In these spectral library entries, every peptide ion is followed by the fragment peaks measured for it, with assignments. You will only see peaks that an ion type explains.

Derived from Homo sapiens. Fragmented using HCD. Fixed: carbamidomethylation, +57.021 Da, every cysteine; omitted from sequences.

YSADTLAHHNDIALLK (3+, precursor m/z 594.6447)
#1 pico 110.072 intens. 7 (imm. H)
#2 pico 129.103 intens. 22 (y1-H2O)
#3 pico 130.087 intens. 13 (y1-NH3)
#4 pico 136.076 intens. 100 (imm. Y)
#5 pico 147.113 intens. 16 (y1)
#6 pico 157.134 intens. 5 (internal-LA-CO)
#7 pico 159.077 intens. 6 (internal-SA)
#8 pico 185.129 intens. 5 (internal-LA)
#9 pico 187.072 intens. 4 (internal-AD)
#10 pico 187.144 intens. 14 (y3^2+)
#11 pico 215.139 intens. 7 (internal-TL)
#12 pico 223.108 intens. 40 (a2)
#13 pico 233.093 intens. 16 (b2-H2O)
#14 pico 242.187 intens. 4 (y2-H2O)
#15 pico 251.103 intens. 13 (b2)
#16 pico 260.197 intens. 14 (y2)
#17 pico 270.109 intens. 4 (internal-ADT-H2O)
#18 pico 288.120 intens. 4 (internal-ADT)
#19 pico 304.130 intens. 4 (b3-H2O)
#20 pico 373.282 intens. 6 (y3)
#21 pico 444.319 intens. 6 (y4)
#22 pico 462.271 intens. 4 (y8^2+)
#23 pico 557.402 intens. 9 (y5)
#24 pico 673.382 intens. 7 (y12^2+)
#25 pico 673.886 intens. 7 (y12^2+ isotope)
#26 pico 766.417 intens. 7 (y14^2+)
#27 pico 786.479 intens. 6 (y7)
#28 pico 809.933 intens. 7 (y15^2+)
#29 pico 923.534 intens. 14 (y8)
#30 pico 1060.593 intens. 7 (y9)
Confidence in the match: very strong, 99%

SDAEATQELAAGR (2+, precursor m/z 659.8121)
#1 pico 155.081 intens. 3 (internal-AT-H2O)
#2 pico 158.092 intens. 4 (y1-NH3)
#3 pico 159.076 intens. 4 (internal-DA-CO)
#4 pico 173.092 intens. 10 (internal-AT)
#5 pico 175.072 intens. 6 (a2)
#6 pico 175.119 intens. 16 (y1)
#7 pico 183.076 intens. 3 (internal-AE-H2O)
#8 pico 187.071 intens. 7 (internal-DA)
#9 pico 201.087 intens. 23 (internal-AE)
#10 pico 203.066 intens. 31 (b2)
#11 pico 212.102 intens. 3 (internal-TQ-H2O)
#12 pico 215.114 intens. 3 (y2-NH3)
#13 pico 230.113 intens. 3 (internal-TQ)
#14 pico 232.139 intens. 18 (y2)
#15 pico 256.092 intens. 2 (b3-H2O)
#16 pico 272.124 intens. 9 (internal-AEA)
#17 pico 274.102 intens. 21 (b3)
#18 pico 286.150 intens. 3 (y3-NH3)
#19 pico 303.176 intens. 27 (y3)
#20 pico 316.114 intens. 3 (internal-DAE)
#21 pico 374.214 intens. 33 (y4)
#22 pico 375.151 intens. 2 (a4)
#23 pico 385.135 intens. 4 (b4-H2O)
#24 pico 403.144 intens. 3 (b4)
#25 pico 449.742 intens. 3 (y9-H2O^2+)
#26 pico 487.298 intens. 39 (y5)
#27 pico 549.777 intens. 2 (y11-H2O^2+)
#28 pico 598.333 intens. 17 (y6-H2O)
#29 pico 616.340 intens. 100 (y6)
#30 pico 726.388 intens. 3 (y7-H2O)
#31 pico 727.376 intens. 9 (y7-NH3)
#32 pico 744.398 intens. 30 (y7)
#33 pico 845.446 intens. 49 (y8)
#34 pico 898.476 intens. 8 (y9-H2O)
#35 pico 899.465 intens. 3 (y9-NH3)
#36 pico 916.483 intens. 46 (y9)
#37 pico 1027.521 intens. 4 (y10-H2O)
#38 pico 1045.530 intens. 11 (y10)
Confidence in the match: very strong, 99%